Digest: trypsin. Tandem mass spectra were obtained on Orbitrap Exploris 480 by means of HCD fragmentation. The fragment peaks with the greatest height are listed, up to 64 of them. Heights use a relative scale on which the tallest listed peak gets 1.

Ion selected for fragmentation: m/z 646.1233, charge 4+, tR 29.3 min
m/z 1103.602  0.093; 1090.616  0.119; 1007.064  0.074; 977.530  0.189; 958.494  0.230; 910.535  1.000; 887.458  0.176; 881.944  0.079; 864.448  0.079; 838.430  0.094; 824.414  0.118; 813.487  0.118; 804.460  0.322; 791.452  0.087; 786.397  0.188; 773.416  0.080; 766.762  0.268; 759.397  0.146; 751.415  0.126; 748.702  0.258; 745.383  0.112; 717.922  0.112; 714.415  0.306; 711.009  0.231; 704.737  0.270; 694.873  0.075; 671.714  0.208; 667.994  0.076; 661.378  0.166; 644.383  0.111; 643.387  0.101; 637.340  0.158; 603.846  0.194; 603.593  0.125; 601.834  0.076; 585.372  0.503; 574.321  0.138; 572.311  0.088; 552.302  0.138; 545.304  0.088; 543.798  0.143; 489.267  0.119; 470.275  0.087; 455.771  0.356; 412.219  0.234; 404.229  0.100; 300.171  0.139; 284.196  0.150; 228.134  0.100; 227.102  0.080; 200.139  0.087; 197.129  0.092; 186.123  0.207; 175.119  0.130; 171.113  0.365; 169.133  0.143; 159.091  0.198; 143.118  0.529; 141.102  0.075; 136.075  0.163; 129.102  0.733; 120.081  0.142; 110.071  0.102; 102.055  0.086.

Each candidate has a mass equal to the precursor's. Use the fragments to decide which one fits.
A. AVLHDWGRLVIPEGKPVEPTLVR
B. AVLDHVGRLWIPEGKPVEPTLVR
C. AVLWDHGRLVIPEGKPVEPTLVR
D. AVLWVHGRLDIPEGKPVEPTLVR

Answer: D

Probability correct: 0.99
Fragment ions:
mz,ion
175.119,y1 +R
585.372,y5
714.415,y6 +E
813.487,y7 +V
910.535,y8 +P
455.771,y8++
661.378,y12++
717.922,y13++ +I
1007.064,y18++
671.714,y18+++
704.737,y19+++ +V
766.762,y20+++ +W
804.460,y21+++ +L
603.593,y21++++
171.113,b2 +AV
284.196,b3 +L
470.275,b4 +W
574.321,b10++
603.846,y11-H2O++
143.118,a2
169.133,int PV-CO
186.123,int GK
197.129,int PV
227.102,int PE
300.171,int LW
412.219,int PEGK
102.055,imm E
110.071,imm H
159.091,imm W